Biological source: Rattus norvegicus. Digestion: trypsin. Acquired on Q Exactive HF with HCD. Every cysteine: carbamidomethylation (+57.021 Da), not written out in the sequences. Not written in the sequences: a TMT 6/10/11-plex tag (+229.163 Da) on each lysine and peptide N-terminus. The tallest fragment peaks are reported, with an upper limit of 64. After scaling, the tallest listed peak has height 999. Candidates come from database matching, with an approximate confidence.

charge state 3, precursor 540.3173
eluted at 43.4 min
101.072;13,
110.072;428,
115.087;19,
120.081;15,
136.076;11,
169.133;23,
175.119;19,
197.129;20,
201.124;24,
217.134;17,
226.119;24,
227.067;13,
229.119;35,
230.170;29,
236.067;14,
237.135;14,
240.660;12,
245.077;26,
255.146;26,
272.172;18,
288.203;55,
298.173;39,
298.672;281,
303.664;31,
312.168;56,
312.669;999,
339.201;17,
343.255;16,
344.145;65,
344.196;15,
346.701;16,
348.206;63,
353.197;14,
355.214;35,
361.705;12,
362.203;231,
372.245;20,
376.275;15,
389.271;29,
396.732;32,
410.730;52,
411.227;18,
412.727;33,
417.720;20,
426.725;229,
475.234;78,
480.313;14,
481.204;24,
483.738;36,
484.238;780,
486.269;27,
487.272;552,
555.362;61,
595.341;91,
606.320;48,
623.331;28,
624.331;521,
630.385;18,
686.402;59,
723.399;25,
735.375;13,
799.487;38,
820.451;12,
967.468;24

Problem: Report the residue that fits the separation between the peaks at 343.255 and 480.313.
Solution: The peaks are 137.058 apart, matching histidine (H) with residue mass 137.059.

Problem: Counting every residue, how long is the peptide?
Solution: Number of residues: 12.

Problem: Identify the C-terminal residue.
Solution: It is arginine (R).

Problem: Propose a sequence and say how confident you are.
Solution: LHDPQLMGIIPR (0.99)

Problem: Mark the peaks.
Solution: y1 (175.119) | y2 (272.172) | y5 (555.362) | y6 (686.402) | y7 (799.487) | b1 (343.255) | b2 (480.313) | b2 2+ (240.660) | b3 (595.341) | b3 2+ (298.173) | b4 2+ (346.701) | b5 (820.451) | b5 2+ (410.730) | y2-NH3 (255.146) | immonium Q (101.072) | immonium H (110.072) | tag ion (230.170)